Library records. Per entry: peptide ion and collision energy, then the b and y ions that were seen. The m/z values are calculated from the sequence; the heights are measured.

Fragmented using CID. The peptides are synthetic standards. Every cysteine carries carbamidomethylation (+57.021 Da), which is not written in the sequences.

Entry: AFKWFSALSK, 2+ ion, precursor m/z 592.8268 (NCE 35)
219.113: 2.6 (b2)
234.145: 4.7 (y2)
253.153: 0.3 (y5 2+)
347.208: 9.7 (b3)
347.229: 9.7 (y3)
384.197: 0.4 (b6 2+)
418.266: 4.1 (y4)
476.258: 1.7 (b8 2+)
483.774: 65.9 (y8 2+)
505.298: 16.0 (y5)
533.287: 18.9 (b4)
557.308: 16.8 (y9 2+)
652.366: 46.7 (y6)
680.355: 9.6 (b5)
767.388: 3.1 (b6)
838.425: 100.0 (b7)
838.446: 100.0 (y7)
951.509: 9.8 (b8)
966.541: 15.5 (y8)
1038.541: 6.0 (b9)
1113.609: 0.2 (y9)

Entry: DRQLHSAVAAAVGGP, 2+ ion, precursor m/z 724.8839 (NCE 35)
230.114: 1.2 (y3)
272.135: 0.4 (b2)
329.182: 4.4 (y4)
400.194: 4.3 (b3)
400.219: 4.3 (y5)
404.707: 2.3 (b7 2+)
454.241: 5.4 (b8 2+)
468.749: 0.3 (y11 2+)
471.256: 3.7 (y6)
489.759: 14.9 (b9 2+)
513.278: 3.4 (b4)
525.278: 47.8 (b10 2+)
525.291: 47.8 (y12 2+)
542.293: 6.1 (y7)
560.797: 100.0 (b11 2+)
589.320: 0.7 (y13 2+)
610.331: 57.9 (b12 2+)
638.841: 45.9 (b13 2+)
641.362: 3.1 (y8)
650.337: 11.4 (b5)
667.352: 72.5 (b14 2+)
667.370: 72.5 (y14 2+)
712.399: 1.0 (y9)
737.369: 1.9 (b6)
799.431: 2.4 (y10)
808.406: 6.2 (b7)
907.474: 20.8 (b8)
936.490: 2.8 (y11)
978.512: 11.6 (b9)
1049.549: 13.1 (b10)
1049.574: 13.1 (y12)
1120.586: 15.6 (b11)
1177.632: 0.3 (y13)
1219.654: 4.5 (b12)
1276.676: 1.6 (b13)
1333.697: 1.1 (b14)
1333.734: 1.1 (y14)

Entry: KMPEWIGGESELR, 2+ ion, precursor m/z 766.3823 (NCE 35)
260.143: 4.4 (b2)
288.203: 11.7 (y2)
345.674: 0.3 (y6 2+)
357.195: 1.0 (b3)
374.185: 0.3 (y7 2+)
393.204: 0.2 (b6 2+)
417.246: 1.6 (y3)
430.727: 0.8 (y8 2+)
450.226: 0.5 (b8 2+)
486.238: 3.6 (b4)
504.278: 10.7 (y4)
523.767: 1.9 (y9 2+)
558.263: 1.2 (b10 2+)
588.288: 0.9 (y10 2+)
622.784: 0.8 (b11 2+)
633.320: 3.8 (y5)
636.815: 100.0 (y11 2+)
672.317: 5.0 (b5)
679.326: 1.4 (b12 2+)
690.342: 14.9 (y6)
702.335: 40.5 (y12 2+)
747.363: 67.3 (y7)
785.401: 6.6 (b6)
842.423: 3.4 (b7)
860.447: 33.6 (y8)
899.444: 1.7 (b8)
1028.487: 6.3 (b9)
1046.526: 35.1 (y9)
1115.519: 1.2 (b10)
1175.569: 7.7 (y10)
1244.562: 11.7 (b11)
1272.622: 88.4 (y11)
1357.646: 3.1 (b12)
1403.662: 8.7 (y12)

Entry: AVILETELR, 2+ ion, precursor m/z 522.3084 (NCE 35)
171.113: 15.9 (b2)
175.119: 5.5 (y1)
284.197: 44.2 (b3)
288.203: 32.8 (y2)
324.172: 0.1 (y5 2+)
380.714: 1.1 (y6 2+)
397.281: 31.3 (b4)
417.246: 15.6 (y3)
437.256: 100.0 (y7 2+)
486.790: 2.6 (y8 2+)
518.293: 7.5 (y4)
526.324: 0.3 (b5)
627.371: 10.5 (b6)
647.336: 84.9 (y5)
756.414: 8.3 (b7)
760.420: 92.5 (y6)
869.498: 9.0 (b8)
873.504: 78.7 (y7)
972.572: 0.1 (y8)